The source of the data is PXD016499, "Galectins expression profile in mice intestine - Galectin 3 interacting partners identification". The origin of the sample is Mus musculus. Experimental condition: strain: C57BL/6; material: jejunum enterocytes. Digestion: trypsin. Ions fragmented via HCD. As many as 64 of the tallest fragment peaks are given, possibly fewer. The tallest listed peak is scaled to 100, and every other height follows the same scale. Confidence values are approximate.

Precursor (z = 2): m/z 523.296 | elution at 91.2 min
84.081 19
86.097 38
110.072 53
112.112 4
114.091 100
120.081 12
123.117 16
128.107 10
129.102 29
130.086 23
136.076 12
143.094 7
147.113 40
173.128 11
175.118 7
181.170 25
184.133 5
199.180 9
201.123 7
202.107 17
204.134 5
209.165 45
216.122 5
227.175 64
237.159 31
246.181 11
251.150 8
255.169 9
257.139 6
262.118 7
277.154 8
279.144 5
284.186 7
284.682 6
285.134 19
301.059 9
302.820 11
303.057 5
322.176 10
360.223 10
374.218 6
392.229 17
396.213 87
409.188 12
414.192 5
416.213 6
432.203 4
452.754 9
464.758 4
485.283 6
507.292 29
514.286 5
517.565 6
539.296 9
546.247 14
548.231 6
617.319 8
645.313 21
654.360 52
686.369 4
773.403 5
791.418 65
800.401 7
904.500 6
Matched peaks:
- 114.091: a1
- 396.213: y6(2+)
- 791.418: y6
- 227.175: a2
- 110.072: immonium H
- 654.360: y5
- 147.113: y1
- 86.097: immonium L/I
- 237.159: b2-H2O
- 129.102: y1-H2O
- 507.292: y4
- 130.086: y1-NH3
- 285.134: int(HF)
- 84.081: immonium K-NH3
- 392.229: b3
- 546.247: int(HFFN)
- 409.188: int(FFN)
- 120.081: immonium F
- 246.181: y2
- 360.223: y3
- 255.169: b2
- 452.754: y7(2+)
- 539.296: b4
- 251.150: int(LH)
- 262.118: int(FN)
- 800.401: b6
- 904.500: y7
- 374.218: b3-H2O
- 257.139: int(HF-CO)
- 514.286: prec-H2O(2+)
- 432.203: int(HFF)
- 686.369: b5
Top hit: (+42.01)-VLHFFNVK (favoured)